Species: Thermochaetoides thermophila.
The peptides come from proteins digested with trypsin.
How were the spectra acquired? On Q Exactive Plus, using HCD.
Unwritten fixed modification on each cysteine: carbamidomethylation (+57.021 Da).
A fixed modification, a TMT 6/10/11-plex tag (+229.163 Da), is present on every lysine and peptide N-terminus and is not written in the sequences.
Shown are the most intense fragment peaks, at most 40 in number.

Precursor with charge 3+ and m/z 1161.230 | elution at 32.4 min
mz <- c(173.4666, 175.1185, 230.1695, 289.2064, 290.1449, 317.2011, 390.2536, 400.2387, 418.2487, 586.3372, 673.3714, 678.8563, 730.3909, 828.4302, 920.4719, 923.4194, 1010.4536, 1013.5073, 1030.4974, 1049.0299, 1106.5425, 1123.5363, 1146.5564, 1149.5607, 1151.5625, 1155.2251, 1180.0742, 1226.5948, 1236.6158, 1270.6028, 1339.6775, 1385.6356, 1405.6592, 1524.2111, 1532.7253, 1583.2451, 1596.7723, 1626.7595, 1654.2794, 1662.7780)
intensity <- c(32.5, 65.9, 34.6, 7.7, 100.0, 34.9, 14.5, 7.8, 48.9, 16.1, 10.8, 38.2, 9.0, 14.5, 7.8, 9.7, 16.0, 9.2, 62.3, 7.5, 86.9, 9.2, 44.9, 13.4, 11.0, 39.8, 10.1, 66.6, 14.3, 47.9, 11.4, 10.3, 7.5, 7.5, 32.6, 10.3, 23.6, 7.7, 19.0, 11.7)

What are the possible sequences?
1. STPASGANDLGRPTTPSWADFLSSGFQVDDR	secure

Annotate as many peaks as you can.
290.1449 y2, 1106.5425 b20^2+, 1226.5948 y22^2+, 175.1185 y1, 1030.4974 b9, 418.2487 b2, 1270.6028 y11, 1155.2251 parent-H2O^3+, 678.8563 b12^2+, 317.2011 b1, 230.1695 intact tag, 1532.7253 y29^2+, 1596.7723 b29^2+, 1654.2794 b30^2+, 586.3372 b4, 1010.4536 y9, 390.2536 a2, 828.4302 b15^2+, 1236.6158 b22^2+, 1339.6775 b12-NH3, 673.3714 b5, 1583.2451 y30^2+, 1385.6356 y12, 1180.0742 b21^2+, 923.4194 y8, 1013.5073 b18^2+, 1123.5363 y10, 730.3909 b6, 400.2387 b2-H2O, 920.4719 b17^2+, 289.2064 a1, 1524.2111 y29-NH3^2+, 1049.0299 b19^2+

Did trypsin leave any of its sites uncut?
Missed sites: 0.

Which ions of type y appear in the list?
y1, y2, y8, y9, y10, y11, y12, y22, y29 and y30.

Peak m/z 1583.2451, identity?
At m/z 1583.2451 the ion is y30^2+, which denotes the last 30 residues (TPASGANDLGRPTTPSWADFLSSGFQVDDR), charge 2+.

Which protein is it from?
Meiotically up-regulated protein Msb1/Mug8 domain-containing protein (CTHT_0057410, G0SCJ0, Chaetomium thermophilum), residues 388 to 418.